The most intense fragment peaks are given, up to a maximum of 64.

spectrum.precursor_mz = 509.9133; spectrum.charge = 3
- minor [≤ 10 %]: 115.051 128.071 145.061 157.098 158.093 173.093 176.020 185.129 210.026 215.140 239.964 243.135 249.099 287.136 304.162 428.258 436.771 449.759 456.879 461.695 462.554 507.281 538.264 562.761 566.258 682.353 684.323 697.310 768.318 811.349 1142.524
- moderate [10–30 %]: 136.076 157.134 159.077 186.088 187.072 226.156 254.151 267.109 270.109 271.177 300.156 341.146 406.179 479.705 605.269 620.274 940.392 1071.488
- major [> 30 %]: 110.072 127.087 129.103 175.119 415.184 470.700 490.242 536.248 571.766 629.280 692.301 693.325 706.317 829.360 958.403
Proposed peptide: VK(+43.01)DAIEHSDWER
Confidence in the match: moderate, 75%
Runners-up: (+43.01)-VKDAIEHSDWER - very weak, 15%
Identified fragments (best match): 110.07 -> H immonium, 127.09 -> b2-18^2, 157.13 -> AI-28 internal, 158.09 -> y1-17, 159.08 -> DA-28 internal, 175.12 -> y1, 185.13 -> AI internal, 187.07 -> DA internal, 215.14 -> IE-28 internal, 243.14 -> IE internal, 249.10 -> EH-18 internal, 254.15 -> b2-17, 267.11 -> EH internal, 271.18 -> b2, 287.14 -> y2-17, 300.16 -> DAI internal, 304.16 -> y2, 406.18 -> y6-18^2, 415.18 -> y6^2, 470.70 -> y7-18^2, 479.71 -> y7^2, 490.24 -> y3, 536.25 -> y8^2, 562.76 -> y9-18^2, 571.77 -> y9^2, 605.27 -> y4, 620.27 -> y10-18^2, 629.28 -> y10^2, 692.30 -> y5, 706.32 -> y11-17^2, 811.35 -> y6-18, 829.36 -> y6, 940.39 -> y7-18, 958.40 -> y7, 1071.49 -> y8, 1142.52 -> y9

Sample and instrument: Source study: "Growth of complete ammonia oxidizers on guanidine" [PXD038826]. In terms of species, the sample is from Candidatus Nitrospira inopinata. Cells lysed in urea/thiourea, reduced with DTT, alkylated with iodoacetamide, trypsin digested, desalted on C18 ZipTips; nanoLC-MS on Q Exactive HF, Orbitrap MS 350-1550 m/z at 120,000 resolution. Proteolysis was carried out with trypsin. MS instrument: Q Exactive HF | fragmentation: HCD.